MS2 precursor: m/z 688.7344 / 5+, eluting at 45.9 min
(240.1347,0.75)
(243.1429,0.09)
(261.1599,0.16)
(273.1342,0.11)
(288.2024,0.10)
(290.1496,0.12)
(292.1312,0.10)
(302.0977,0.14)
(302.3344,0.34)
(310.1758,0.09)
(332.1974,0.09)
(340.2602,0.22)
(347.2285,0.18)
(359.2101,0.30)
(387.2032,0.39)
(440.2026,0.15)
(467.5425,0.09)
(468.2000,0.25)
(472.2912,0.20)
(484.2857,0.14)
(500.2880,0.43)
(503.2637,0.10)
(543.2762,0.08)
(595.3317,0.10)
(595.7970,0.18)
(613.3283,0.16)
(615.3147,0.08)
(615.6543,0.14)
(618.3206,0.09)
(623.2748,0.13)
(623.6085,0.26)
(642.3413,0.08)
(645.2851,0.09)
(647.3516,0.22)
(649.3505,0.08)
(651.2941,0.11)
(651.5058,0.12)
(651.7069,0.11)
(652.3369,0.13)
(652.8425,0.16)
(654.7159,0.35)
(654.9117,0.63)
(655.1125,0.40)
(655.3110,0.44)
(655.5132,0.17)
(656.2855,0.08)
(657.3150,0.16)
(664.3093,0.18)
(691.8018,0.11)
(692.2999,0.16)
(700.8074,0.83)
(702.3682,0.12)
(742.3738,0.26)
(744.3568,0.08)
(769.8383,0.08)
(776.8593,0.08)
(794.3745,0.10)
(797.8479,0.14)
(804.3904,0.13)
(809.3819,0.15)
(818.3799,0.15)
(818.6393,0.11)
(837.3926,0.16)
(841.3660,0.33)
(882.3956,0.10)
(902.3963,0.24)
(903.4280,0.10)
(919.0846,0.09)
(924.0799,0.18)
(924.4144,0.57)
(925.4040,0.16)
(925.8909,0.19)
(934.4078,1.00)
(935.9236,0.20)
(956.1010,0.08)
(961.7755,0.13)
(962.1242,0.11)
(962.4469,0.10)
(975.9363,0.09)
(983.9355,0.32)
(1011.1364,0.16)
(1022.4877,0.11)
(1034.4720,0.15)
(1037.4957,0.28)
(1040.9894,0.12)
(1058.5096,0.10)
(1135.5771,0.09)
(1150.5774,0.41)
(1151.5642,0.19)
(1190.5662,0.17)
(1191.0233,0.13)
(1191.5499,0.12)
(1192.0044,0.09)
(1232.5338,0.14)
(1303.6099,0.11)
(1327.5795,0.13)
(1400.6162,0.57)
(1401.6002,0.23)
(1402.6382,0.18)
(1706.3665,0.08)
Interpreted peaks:
347.23 y3
484.29 y4
613.33 y5
742.37 y6
902.40 y7
1232.53 y10
1400.62 y12
700.81 y12++
467.54 y12+++
797.85 y14++
841.37 y15++
934.41 y16++
623.27 y16+++
983.94 y17++
656.29 y17+++
1191.02 y21++
924.08 y24+++
961.78 y25+++
1034.47 y27+++
595.33 y5-H2O
691.80 y12-H2O++
692.30 y12-NH3++
925.40 y16-H2O++
925.89 y16-NH3++
240.13 internal PAA
290.15 internal AAF
302.10 internal DGE
332.20 internal AFL
387.20 internal PAAF
468.20 internal WSGH
500.29 internal PAAFL
647.35 internal PAAFLF
623.61 y16+++ isotope
924.41 y24+++ isotope
Possible peptides: {"GIPAAFLFNKDGELVWSGHPASNEC(cam)EEHLSK": "very strong"}
Modifications: carbamidomethylation on C25 | Monoisotopic mass: 3438.6303 Da | Observed mass: 3438.636 Da

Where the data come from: Organism(s): Giardia duodenalis assemblage B. Trophozoite pellets lysed in 8 M urea, reduced, alkylated, acetone precipitated, trypsin digested; 500 ng injected in triplicate on EASY-nLC 1000 C18 60 min gradient, Q Exactive HF, top-15 data-dependent acquisition. Digestion protease: trypsin. Tandem mass spectra were obtained on Q Exactive HF by means of HCD fragmentation.